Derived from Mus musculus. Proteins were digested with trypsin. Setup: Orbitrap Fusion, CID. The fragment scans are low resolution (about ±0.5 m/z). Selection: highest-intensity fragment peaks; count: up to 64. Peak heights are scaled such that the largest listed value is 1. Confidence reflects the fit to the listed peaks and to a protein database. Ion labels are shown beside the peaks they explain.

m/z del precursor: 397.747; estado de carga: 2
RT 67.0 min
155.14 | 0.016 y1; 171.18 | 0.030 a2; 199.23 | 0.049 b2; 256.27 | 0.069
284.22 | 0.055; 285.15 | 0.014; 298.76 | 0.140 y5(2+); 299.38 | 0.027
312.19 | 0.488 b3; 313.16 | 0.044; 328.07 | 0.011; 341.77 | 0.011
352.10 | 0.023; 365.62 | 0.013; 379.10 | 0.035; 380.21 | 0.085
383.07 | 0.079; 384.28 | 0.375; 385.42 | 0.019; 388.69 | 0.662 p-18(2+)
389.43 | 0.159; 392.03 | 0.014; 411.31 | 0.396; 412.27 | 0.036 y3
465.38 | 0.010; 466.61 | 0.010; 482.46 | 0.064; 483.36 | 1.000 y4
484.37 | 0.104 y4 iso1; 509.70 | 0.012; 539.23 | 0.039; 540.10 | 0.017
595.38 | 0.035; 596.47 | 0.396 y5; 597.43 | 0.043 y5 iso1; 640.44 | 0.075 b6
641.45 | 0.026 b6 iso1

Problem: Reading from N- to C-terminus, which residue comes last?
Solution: Lysine (K)

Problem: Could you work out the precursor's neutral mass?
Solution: The neutral mass is 793.479 Da, from (m/z − 1.00728) × 2.

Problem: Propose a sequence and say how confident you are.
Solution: {"VVLAQEK[+8.0142]": "secure, 99%"}

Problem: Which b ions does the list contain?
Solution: b2, b3 and b6.